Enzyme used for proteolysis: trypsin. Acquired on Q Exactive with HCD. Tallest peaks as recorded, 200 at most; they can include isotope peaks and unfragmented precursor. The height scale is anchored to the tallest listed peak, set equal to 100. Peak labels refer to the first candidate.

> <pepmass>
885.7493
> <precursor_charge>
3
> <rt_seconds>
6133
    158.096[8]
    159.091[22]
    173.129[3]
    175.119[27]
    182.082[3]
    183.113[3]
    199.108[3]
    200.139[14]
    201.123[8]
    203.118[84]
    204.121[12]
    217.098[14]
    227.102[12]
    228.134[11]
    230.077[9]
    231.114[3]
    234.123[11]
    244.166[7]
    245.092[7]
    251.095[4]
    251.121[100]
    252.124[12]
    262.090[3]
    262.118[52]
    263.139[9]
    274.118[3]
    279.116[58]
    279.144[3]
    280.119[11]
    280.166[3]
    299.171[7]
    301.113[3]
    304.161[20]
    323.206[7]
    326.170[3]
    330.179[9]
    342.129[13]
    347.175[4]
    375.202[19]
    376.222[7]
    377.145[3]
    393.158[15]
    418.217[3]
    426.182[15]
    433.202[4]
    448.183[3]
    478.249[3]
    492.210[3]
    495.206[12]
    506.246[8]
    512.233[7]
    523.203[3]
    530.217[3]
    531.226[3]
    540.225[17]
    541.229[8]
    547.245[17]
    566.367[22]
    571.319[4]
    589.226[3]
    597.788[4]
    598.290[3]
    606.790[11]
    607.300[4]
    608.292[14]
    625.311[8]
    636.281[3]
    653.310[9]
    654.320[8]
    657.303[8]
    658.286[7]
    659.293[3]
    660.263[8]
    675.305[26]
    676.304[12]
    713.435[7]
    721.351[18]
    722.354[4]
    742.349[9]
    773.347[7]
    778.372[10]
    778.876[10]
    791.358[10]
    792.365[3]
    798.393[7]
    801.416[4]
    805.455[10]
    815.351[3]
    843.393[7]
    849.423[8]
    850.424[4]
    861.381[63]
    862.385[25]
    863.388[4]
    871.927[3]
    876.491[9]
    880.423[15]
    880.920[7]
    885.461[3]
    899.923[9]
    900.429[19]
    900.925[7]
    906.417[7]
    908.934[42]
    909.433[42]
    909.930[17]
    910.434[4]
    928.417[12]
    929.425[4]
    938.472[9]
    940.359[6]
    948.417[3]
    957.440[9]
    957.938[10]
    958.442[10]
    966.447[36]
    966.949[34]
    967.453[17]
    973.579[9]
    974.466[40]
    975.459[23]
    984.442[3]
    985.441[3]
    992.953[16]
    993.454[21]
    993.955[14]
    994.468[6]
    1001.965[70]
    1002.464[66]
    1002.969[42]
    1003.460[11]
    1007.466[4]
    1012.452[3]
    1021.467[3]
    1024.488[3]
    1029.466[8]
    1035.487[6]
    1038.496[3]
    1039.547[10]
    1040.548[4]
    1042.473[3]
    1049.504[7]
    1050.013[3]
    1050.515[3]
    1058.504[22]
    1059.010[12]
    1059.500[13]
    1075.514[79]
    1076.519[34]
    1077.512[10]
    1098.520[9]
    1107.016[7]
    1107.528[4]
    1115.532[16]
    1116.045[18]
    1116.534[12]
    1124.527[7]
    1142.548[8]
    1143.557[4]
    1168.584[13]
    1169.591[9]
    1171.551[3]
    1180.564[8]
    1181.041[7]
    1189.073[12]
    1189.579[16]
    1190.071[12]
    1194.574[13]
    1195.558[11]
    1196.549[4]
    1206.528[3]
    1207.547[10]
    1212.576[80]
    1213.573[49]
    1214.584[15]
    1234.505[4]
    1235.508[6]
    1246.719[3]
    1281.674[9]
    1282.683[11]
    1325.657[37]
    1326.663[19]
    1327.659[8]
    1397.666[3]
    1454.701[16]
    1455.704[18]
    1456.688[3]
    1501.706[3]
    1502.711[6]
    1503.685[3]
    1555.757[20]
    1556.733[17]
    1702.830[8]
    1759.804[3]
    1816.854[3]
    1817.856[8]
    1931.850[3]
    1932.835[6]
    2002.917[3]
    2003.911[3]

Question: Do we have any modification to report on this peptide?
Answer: Nope.

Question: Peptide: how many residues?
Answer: Residues: 22.

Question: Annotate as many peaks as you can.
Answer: y(1) at 175.12 | y(2) at 304.16 | y(3) at 433.20 | y(4) at 547.25 | y(5) at 675.31 | y(6) at 861.38 | y(7) at 974.47 | y(8) at 1075.51 | y(9) at 1212.58 | y(9)^2 at 606.79 | y(10) at 1325.66 | y(11) at 1454.70 | y(12) at 1555.76 | y(12)^2 at 778.37 | y(13) at 1702.83 | y(14)^2 at 880.42 | y(15) at 1816.85 | y(15)^2 at 908.93 | y(16)^2 at 966.45 | y(17) at 2002.92 | y(17)^2 at 1001.97 | y(18)^2 at 1058.50 | y(19)^2 at 1115.53 | b(2) at 279.12 | b(3) at 426.18 | b(4) at 540.23 | b(5) at 653.31 | y(4)-NH3 at 530.22 | y(7)-NH3 at 957.44 | y(9)-H2O^2 at 597.79 | y(13)-NH3^2 at 843.39 | y(15)-H2O^2 at 899.92 | y(17)-H2O^2 at 992.95 | y(17)-NH3^2 at 993.45 | y(18)-H2O^2 at 1049.50 | y(19)-NH3^2 at 1107.02 | b(4)-NH3 at 523.20 | b(5)-NH3 at 636.28 | a(2) at 251.12 | a(4) at 512.23 | int(NI-CO) at 200.14 | int(NI) at 228.13 | int(DGG) at 230.08 | int(FN-CO) at 234.12 | int(FN) at 262.12 | int(NIA) at 299.17 | int(ADGG) at 301.11 | int(FNI) at 375.20 | int(DGGF) at 377.15 | int(MFN) at 393.16 | int(MFNI) at 506.25 | imm. W at 159.09 | a(2) isotope at 252.12 | b(2) isotope at 280.12 | b(4) isotope at 541.23 | y(9)-H2O^2 isotope at 598.29 | y(5) isotope at 676.30 | y(12)^2 isotope at 778.88 | y(6) isotope at 862.39 | y(6) 2nd isotope at 863.39 | y(14)^2 isotope at 880.92 | y(15)-H2O^2 isotope at 900.43 | y(15)-H2O^2 2nd isotope at 900.93 | y(15)^2 isotope at 909.43 | y(15)^2 2nd isotope at 909.93 | y(15)^2 3rd isotope at 910.43 | y(7)-NH3 isotope at 958.44 | y(16)^2 isotope at 966.95 | y(16)^2 2nd isotope at 967.45 | y(17)-NH3^2 isotope at 993.96 | y(17)^2 isotope at 1002.46 | y(17)^2 2nd isotope at 1002.97 | y(18)-H2O^2 isotope at 1050.01 | y(18)-H2O^2 2nd isotope at 1050.52 | y(18)^2 isotope at 1059.01 | y(8) isotope at 1076.52 | y(19)-NH3^2 isotope at 1107.53 | y(9) isotope at 1213.57 | y(9) 2nd isotope at 1214.58 | y(10) isotope at 1326.66 | y(10) 2nd isotope at 1327.66 | y(11) isotope at 1455.70 | y(17) isotope at 2003.91

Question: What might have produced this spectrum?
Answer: FMFNIADGGFTELHTLWQNEER
Match probability: 99%